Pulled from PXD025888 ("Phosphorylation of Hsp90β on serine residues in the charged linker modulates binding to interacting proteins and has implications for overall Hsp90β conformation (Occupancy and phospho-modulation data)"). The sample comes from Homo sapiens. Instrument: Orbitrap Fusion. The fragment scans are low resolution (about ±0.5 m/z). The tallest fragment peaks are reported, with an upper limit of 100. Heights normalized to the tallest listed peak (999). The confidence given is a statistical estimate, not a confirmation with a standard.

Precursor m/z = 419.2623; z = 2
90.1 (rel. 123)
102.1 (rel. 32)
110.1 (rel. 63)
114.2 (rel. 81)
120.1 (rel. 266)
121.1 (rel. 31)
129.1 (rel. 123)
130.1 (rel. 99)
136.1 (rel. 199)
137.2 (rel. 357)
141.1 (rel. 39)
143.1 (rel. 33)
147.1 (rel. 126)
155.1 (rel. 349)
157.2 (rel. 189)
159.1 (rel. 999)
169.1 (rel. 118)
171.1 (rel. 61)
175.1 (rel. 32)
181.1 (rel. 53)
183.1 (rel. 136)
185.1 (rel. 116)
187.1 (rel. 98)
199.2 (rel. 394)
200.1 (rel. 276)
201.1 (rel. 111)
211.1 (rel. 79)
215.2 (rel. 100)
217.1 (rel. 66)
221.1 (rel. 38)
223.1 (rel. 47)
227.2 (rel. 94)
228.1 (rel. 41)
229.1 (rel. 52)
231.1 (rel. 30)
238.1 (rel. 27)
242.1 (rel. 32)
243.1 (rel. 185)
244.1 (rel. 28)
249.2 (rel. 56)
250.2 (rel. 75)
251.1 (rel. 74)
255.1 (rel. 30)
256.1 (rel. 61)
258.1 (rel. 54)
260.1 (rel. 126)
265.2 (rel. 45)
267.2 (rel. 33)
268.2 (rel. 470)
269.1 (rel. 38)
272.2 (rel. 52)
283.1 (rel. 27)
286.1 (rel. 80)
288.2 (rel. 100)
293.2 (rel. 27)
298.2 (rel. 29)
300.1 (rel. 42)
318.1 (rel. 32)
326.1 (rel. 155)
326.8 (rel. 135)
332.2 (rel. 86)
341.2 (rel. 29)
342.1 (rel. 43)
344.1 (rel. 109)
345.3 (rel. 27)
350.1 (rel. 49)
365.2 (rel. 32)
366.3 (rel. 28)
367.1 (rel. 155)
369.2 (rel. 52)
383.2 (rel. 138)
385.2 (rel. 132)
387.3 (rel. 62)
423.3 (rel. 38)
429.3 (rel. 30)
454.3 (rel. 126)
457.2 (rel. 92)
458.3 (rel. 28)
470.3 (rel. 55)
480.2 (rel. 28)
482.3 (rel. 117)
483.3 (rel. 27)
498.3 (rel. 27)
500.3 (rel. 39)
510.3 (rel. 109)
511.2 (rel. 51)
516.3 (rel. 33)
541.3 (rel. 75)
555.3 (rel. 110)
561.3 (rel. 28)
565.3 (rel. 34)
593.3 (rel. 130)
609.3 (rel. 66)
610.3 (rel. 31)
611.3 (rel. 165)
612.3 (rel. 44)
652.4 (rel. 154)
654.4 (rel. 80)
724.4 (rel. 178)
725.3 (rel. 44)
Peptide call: ILEVDLK[+8.0142] (medium); LLEVDLK[+8.0142] (very low)
Measured neutral mass: 836.510 Da
Labelled peaks for the leading candidate: 268.2 = y2, 199.2 = a2, 137.2 = y1-H2O, 155.1 = y1, 724.4 = y6, 611.3 = y5, 383.2 = y3, 593.3 = y5-H2O, 482.3 = y4, 227.2 = b2, 250.2 = y2-H2O, 725.3 = y6 isotope, 612.3 = y5 isotope, 365.2 = y3-H2O, 483.3 = y4 isotope